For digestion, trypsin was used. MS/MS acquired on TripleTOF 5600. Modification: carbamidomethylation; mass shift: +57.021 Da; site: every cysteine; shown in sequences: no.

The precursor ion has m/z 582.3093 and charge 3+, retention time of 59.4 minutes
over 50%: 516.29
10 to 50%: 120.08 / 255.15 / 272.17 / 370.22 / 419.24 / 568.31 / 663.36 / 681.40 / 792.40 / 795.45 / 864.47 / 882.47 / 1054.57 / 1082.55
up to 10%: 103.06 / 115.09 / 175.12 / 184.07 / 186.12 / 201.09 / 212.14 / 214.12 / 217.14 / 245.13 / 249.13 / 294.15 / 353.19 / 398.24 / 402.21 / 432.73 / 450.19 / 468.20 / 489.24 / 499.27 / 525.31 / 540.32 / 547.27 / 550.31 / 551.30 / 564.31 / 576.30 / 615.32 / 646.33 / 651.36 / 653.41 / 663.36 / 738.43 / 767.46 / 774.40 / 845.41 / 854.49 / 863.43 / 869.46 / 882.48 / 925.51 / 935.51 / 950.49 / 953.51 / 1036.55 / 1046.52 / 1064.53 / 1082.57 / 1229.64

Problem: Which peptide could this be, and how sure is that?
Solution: NVRPTLGGSAEFPFPR, probability 99%

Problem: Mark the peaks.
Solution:
Imm-F 120.08
y(1) 175.12
a(2) 186.12
int(AE) 201.09
b(2) 214.12
int(FP) 245.13
y(2)-NH3 255.15
y(2) 272.17
b(3)-NH3 353.19
b(3) 370.22
y(3)-NH3 402.21
y(3) 419.24
b(9)-H2O^2 432.73
y(4)-NH3 499.27
y(4) 516.29
b(5)-H2O 550.31
b(5)-NH3 551.30
b(5) 568.31
precursor-H2O^3 576.30
b(12)^2 615.32
y(5)-NH3 646.33
y(5) 663.36
b(6) 681.40
b(7) 738.43
a(8) 767.46
y(6)-H2O 774.40
y(6) 792.40
b(8) 795.45
y(7) 863.43
b(9)-H2O 864.47
b(9) 882.48
b(10)-H2O 935.51
y(8) 950.49
b(10) 953.51
y(10)-H2O 1046.52
a(11) 1054.57
y(10) 1064.53
b(11) 1082.55
b(12) 1229.64

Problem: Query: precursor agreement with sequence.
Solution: That is an error of +0.2 ppm, since the calculated m/z is 582.3092.